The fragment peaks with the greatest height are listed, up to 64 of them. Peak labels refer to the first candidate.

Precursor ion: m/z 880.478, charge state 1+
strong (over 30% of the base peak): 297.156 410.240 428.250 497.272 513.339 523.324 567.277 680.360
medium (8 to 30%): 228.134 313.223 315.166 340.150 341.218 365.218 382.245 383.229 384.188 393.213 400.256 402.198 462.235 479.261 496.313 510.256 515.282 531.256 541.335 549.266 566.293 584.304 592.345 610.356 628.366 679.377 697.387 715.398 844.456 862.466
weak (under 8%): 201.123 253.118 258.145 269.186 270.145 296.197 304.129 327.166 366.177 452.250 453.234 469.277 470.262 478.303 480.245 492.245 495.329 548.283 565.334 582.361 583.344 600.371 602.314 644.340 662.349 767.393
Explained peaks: [(201.123, "b2"), (228.134, "internal-IGG"), (253.118, "y2"), (258.145, "internal-SIG"), (315.166, "internal-SIGG"), (340.150, "y3"), (341.218, "internal-IGGL"), (400.256, "a5"), (410.240, "b5-H2O"), (428.250, "b5"), (453.234, "y4"), (492.245, "y5-H2O"), (510.256, "y5"), (513.339, "a6"), (523.324, "b6-H2O"), (541.335, "b6"), (549.266, "y6-H2O"), (567.277, "y6"), (600.371, "a7"), (610.356, "b7-H2O"), (628.366, "b7"), (662.349, "y7-H2O"), (680.360, "y7"), (697.387, "b8-H2O"), (715.398, "b8"), (767.393, "y8"), (862.466, "precursor-H2O")]
Candidate: ISIGGLSSF
Estimated probability: 70%
Not ruled out: SIIGGISSF (30%)
The fragments do not clearly separate these candidates.
Neutral mass: 879.471 Da

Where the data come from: Species in the dataset: Homo sapiens and Human immunodeficiency virus 1. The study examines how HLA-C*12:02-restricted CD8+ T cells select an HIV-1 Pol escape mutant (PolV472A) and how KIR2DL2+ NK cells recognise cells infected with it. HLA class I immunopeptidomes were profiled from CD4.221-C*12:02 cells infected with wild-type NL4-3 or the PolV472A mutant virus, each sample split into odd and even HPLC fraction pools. Sample details: strain: CD4.221-C*12:02; material: B lymphoblastoid cells; treatment: HIV-1 NL4-3 PolV472A infection; genotype: virus Pol V472A mutant; time: 3 days post infection; extract: HLA class I peptides (W6/32 immunoprecipitation); fraction: even fraction pool. There was no protease digestion in this experiment. Data were collected on Q Exactive HF.